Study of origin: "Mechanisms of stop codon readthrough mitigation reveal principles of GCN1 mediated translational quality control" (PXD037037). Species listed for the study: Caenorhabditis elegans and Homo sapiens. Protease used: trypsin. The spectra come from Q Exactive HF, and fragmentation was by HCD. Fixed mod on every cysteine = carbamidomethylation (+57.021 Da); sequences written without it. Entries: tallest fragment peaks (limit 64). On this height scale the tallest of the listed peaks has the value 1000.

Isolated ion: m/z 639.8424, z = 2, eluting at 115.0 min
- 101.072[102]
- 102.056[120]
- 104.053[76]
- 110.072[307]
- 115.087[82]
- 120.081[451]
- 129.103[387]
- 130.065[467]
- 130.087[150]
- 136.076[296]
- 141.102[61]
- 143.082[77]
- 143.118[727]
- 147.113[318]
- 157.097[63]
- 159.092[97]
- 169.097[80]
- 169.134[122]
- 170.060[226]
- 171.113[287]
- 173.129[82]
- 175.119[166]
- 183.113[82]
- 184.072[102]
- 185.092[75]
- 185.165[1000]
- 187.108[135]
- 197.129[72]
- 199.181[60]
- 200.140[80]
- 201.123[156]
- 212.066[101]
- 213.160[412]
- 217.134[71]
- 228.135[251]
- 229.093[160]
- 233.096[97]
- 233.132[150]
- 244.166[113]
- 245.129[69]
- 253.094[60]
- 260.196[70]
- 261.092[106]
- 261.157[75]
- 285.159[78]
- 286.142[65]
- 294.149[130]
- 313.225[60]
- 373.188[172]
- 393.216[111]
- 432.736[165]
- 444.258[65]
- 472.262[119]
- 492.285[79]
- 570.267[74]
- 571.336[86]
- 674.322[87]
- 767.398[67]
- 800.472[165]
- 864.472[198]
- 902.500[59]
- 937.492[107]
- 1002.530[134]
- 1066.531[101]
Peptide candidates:
* VLSDPFQVVM[+15.9949]K: 99%
Mods: oxidation on M10 | Mass error: +1.0 ppm | Share of listed intensity explained: 40% | Backbone bonds with an ion: 6 of 10 | Species: Caenorhabditis elegans | Order not shown by the fragments: V1-L2, S3-D4, P5-Q7
Explained peaks: [(147.113, "y1"), (294.149, "y2"), (393.216, "y3"), (492.285, "y4"), (864.472, "y7"), (432.736, "y7++"), (1066.531, "y9"), (213.160, "b2"), (129.103, "y1-H2O"), (130.087, "y1-NH3"), (800.472, "y7-CH4SO"), (1002.530, "y9-CH4SO"), (185.165, "a2"), (373.188, "internal PFQ"), (101.072, "Imm-Q"), (104.053, "Imm-M"), (120.081, "Imm-F")]